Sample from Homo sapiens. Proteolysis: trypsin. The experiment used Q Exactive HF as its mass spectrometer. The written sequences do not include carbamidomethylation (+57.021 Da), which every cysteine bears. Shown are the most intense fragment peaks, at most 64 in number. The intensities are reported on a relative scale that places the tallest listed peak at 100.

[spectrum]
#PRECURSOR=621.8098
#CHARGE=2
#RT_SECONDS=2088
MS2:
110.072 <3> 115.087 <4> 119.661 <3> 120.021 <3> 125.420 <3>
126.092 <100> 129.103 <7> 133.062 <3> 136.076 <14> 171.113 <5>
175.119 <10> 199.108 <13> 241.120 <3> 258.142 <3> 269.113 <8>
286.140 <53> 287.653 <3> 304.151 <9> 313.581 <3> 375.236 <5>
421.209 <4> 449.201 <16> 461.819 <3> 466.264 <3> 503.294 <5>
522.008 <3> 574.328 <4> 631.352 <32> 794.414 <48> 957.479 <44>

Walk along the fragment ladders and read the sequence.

Precursor record: m/z 621.8098 | charge 2+ | neutral mass 1241.605 Da.

Series: y; read from: C-terminus; start: water plus a proton (19.018):
y1 175.119: +156.101 = R
y3 375.236: +200.117 = a gap, perhaps L/I + S, or T + V
y4 503.294: +128.058 = Q
y5 574.328: +71.034 = A
y6 631.352: +57.024 = G
y7 794.414: +163.062 = Y
y8 957.479: +163.065 = Y
From the last y ion to the intact peptide (MH+): 285.13 = a gap, perhaps E + R, or V + W

We read the b series from the N-terminus, starting from a proton (1.007):
b2 286.140: +285.133 = a gap, perhaps E + R, or V + W
b3 449.201: +163.061 = Y

These singly charged ions give only part of the sequence: (285.133 Da)YYGAQ(200.117 Da)R.

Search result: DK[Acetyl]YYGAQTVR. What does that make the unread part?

285.133 = DK[Acetyl] (calculated 285.132)
200.117 = TV (calculated 200.116)
The peptide's calculated mass is 1241.604 Da.

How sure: almost certain
Peak identities:
| m/z | ion |
|---|---|
| 126.09 | K(ac)-NH3 immonium |
| 136.08 | Y immonium |
| 175.12 | y1 |
| 258.14 | a2 |
| 269.11 | b2-NH3 |
| 286.14 | b2 |
| 375.24 | y3 |
| 421.21 | a3 |
| 449.20 | b3 |
| 503.29 | y4 |
| 574.33 | y5 |
| 631.35 | y6 |
| 794.41 | y7 |
| 957.48 | y8 |